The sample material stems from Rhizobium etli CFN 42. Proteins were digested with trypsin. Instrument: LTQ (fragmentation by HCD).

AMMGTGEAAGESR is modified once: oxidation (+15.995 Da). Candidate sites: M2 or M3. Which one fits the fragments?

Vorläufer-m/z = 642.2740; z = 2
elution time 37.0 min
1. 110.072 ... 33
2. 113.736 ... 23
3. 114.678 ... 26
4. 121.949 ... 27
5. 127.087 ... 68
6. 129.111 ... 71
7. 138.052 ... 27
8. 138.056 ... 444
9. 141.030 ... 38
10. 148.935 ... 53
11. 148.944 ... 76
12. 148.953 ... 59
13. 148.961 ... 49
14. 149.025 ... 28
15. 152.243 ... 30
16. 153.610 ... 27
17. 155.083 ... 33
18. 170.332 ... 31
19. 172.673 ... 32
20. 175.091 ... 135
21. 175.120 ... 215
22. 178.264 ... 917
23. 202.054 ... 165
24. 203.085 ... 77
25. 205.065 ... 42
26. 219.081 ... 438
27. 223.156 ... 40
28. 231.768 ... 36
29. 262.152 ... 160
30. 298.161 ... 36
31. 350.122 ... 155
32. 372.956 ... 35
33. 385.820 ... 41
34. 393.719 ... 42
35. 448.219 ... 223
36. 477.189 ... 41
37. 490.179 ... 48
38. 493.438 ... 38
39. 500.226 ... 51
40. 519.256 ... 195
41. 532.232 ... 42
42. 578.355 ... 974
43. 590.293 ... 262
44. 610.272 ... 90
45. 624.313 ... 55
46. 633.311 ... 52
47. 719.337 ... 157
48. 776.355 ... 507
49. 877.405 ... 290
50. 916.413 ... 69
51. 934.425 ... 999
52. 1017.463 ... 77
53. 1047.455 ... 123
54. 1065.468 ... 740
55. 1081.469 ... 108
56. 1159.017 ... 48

M2, not M3, is consistent with b(2) at 219.081 and y(11) at 1065.468. site: M2 | peptide: AM[Oxidation]MGTGEAAGESR.

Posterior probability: 0.99
Marked peaks: 155.083 = b(2)-CH4SO; 175.120 = y(1); 219.081 = b(2); 262.152 = y(2); 350.122 = b(3); 448.219 = y(4); 490.179 = b(5)-H2O; 519.256 = y(5); 590.293 = y(6); 610.272 = p-CH4SO++; 719.337 = y(7); 776.355 = y(8); 877.405 = y(9); 916.413 = y(10)-H2O; 934.425 = y(10); 1047.455 = y(11)-H2O; 1065.468 = y(11)